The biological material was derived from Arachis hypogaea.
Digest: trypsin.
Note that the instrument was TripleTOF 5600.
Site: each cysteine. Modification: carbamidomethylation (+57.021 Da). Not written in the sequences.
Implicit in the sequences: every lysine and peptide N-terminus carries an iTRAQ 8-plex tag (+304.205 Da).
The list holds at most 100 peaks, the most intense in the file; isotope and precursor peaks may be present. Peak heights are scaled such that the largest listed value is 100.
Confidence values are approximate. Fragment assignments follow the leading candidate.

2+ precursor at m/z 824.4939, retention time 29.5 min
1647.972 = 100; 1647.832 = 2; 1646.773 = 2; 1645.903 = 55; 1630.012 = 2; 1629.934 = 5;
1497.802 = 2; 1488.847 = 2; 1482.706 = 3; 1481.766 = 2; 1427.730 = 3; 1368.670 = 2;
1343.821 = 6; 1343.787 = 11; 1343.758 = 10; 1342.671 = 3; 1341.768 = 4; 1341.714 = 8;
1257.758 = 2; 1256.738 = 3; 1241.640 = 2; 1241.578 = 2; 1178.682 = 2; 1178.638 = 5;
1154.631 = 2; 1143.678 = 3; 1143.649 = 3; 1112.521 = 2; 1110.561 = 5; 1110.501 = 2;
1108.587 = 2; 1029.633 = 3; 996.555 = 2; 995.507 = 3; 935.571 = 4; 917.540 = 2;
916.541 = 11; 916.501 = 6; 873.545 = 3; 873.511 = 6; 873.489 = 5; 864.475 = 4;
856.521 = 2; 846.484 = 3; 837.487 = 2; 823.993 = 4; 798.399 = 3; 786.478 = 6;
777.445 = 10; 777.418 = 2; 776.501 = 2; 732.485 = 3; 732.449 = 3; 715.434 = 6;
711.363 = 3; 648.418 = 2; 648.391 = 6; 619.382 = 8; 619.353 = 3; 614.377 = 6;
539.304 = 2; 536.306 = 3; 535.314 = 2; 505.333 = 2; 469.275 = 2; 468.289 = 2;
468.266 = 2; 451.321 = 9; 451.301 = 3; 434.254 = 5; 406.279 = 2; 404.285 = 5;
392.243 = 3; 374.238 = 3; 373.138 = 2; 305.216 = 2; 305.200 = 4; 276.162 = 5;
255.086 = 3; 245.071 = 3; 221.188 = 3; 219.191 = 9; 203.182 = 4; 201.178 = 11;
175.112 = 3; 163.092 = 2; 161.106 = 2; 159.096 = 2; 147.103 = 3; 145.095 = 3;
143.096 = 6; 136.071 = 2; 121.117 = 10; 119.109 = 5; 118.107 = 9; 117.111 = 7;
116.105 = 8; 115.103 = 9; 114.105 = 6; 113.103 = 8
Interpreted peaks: precursor = 1647.972; reporter ion = 121.117; reporter ion = 115.103; reporter ion = 118.107; reporter ion = 116.105; reporter ion = 113.103; b3 = 619.382; reporter ion = 117.111; b4-NH3 = 715.434; y8 = 916.501; reporter ion = 114.105; y2 = 276.162; reporter ion = 119.109; b4 = 732.449; b1 = 392.243; b7 = 1029.633; y11 = 1256.738; y5 = 619.353; y10 = 1143.649; intact tag = 305.216; b2 = 505.333
Peptide matches:
#1 SLNIPLSTLETR (0.90)
Modified residues: only the fixed ones; Formula: C65[13C]7H126N19[15N]O23; Mass error: +13.5 ppm; Bond coverage: 6 of 11; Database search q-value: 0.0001; Observed mass: 1646.973 Da
Probably mixed in: ETIESMDEQNLSATYK, charge 3, m/z 823.10; its peaks: y1 = 451.321; b3 = 648.391; y4 = 786.478; b5 = 864.475; y5 = 873.511; b6 = 995.507